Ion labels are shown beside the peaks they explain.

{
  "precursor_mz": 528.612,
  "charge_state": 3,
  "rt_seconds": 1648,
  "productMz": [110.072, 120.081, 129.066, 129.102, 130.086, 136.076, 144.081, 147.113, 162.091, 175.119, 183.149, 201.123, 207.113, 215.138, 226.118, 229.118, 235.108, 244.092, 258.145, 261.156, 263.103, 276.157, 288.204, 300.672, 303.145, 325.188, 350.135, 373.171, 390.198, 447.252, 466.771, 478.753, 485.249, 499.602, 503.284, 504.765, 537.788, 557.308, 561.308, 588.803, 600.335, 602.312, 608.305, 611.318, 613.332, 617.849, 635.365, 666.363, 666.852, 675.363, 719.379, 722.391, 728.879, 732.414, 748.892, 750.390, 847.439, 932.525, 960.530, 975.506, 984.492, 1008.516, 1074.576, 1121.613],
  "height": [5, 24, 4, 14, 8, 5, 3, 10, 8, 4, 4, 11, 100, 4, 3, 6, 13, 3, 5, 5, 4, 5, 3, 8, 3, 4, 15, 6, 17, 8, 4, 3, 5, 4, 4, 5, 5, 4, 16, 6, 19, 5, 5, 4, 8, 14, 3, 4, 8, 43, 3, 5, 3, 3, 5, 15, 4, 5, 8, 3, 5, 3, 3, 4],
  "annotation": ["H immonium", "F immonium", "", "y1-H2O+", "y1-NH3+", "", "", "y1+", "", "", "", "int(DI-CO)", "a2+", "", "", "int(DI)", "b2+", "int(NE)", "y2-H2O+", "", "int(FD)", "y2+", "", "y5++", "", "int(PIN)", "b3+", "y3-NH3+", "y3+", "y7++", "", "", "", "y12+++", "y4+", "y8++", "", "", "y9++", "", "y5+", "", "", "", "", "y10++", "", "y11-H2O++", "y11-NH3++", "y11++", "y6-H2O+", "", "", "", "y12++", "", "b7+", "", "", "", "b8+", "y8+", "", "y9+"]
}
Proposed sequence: SFDILDRHPINEK (99%)
Mods: none; Molecular formula: C70H110N20O22; Monoisotopic mass: 1582.8104 Da; Bond coverage: 12 of 12; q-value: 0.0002; From protein: Homoserine kinase (ANACAC_03243, B0MH06); Protein's organism: Anaerostipes caccae; Neutral mass: 1582.814 Da; Residues the ladder does not order: none

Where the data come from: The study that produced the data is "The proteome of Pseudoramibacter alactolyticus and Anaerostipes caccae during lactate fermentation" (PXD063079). Organisms in this study: Anaerostipes caccae and Pseudoramibacter alactolyticus. Sample conditions: material: cells; time: mid-exponential phase. Proteins were subjected to digestion with trypsin. Mass spectrometer Q Exactive, fragmentation HCD.